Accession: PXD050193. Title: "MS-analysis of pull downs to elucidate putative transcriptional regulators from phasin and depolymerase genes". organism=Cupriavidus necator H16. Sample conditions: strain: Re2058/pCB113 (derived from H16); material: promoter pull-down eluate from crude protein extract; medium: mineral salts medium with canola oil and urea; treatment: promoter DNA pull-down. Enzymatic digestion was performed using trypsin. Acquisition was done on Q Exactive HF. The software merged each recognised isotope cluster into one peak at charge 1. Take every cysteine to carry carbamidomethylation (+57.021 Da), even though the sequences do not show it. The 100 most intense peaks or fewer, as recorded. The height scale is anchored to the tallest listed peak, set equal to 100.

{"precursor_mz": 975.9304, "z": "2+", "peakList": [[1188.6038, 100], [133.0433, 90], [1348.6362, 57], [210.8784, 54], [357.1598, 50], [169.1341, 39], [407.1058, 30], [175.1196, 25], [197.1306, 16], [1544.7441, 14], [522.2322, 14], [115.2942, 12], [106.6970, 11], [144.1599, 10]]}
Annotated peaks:
175.1196  y1 +R
522.2322  y4 +MSE
1188.6038  y10
1348.6362  y11 +C
1544.7441  y13 +PV
407.1058  b3 +MDC
169.1341  int. PV-CO
197.1306  int. PV
357.1598  int. CPV
133.0433  immonium C(cam)
Leading candidate: MDCPVCPQTQLVMSER 0.90
PTMs: only the fixed ones | Monoisotopic mass: 1949.8468 Da | Mass error: -0.3 ppm | Share of listed intensity explained: 83% | Bonds covered: 5 of 15 | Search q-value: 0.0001 | From protein: Transcription factor zinc-finger domain-containing protein (H16_B1492, Q0K144) | Residues: 1-16 | Precursor neutral mass: 1949.846 Da